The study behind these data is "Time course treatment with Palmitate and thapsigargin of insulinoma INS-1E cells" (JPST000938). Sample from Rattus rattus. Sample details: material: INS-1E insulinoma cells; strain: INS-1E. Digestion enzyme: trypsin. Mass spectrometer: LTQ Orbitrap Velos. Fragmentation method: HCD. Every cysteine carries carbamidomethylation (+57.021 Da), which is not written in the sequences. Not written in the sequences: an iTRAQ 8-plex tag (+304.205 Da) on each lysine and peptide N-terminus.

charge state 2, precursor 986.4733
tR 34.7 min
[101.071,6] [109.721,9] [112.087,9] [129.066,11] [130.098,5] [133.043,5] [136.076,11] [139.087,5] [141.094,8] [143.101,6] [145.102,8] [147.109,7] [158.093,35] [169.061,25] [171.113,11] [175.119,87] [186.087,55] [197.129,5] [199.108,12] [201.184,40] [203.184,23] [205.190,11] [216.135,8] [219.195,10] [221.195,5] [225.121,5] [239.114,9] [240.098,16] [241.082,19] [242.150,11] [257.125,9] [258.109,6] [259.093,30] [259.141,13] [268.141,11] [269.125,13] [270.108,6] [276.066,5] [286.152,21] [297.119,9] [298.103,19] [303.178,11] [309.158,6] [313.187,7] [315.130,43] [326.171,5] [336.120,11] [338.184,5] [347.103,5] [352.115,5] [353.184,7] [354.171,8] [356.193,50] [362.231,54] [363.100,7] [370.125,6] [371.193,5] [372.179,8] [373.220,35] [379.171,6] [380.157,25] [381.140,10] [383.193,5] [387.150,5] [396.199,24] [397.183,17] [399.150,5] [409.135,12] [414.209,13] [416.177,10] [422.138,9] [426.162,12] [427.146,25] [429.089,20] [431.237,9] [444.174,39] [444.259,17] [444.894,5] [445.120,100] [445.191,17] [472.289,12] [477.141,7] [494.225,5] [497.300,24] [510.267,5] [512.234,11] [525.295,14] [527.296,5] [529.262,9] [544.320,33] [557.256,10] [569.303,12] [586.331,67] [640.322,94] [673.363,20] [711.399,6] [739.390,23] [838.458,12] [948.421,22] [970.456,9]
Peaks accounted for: y1 +R at 175.119; y3 +PT at 373.220; y4 +V at 472.289; y5 +N at 586.331; y8 +CSD at 948.421; b1 +G at 362.231; b2 +Y at 525.295; b3 +D at 640.322; b4 +V at 739.390; b5 +V at 838.458; y1-NH3 at 158.093; y2-NH3 at 259.141; y3-NH3 at 356.193; y5-NH3 at 569.303; a2 at 497.300; a4 at 711.399; int(ADC) at 347.103; int(DCS) at 363.100; int(SDNV) at 416.177; int(CSDN) at 477.141; R-NH3 immonium at 112.087; C(cam) immonium at 133.043; Y immonium at 136.076
Match: GYDVVADCSDNVPTR
Confidence: confident
Next best: none close
Modifications: only the fixed ones; Formula: C75[13C]7H130N23[15N]O30S; Calculated mass: 1970.9311 Da; Precursor mass error: +0.5 ppm; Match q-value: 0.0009; Protein: Adenylyltransferase and sulfurtransferase MOCS3 (Mocs3, A0ABK0L1R3); Residues: 264-278; Neutral mass: 1970.932 Da; Order not fixed by the main ion series: A6-D7, C8-D10, P13-T14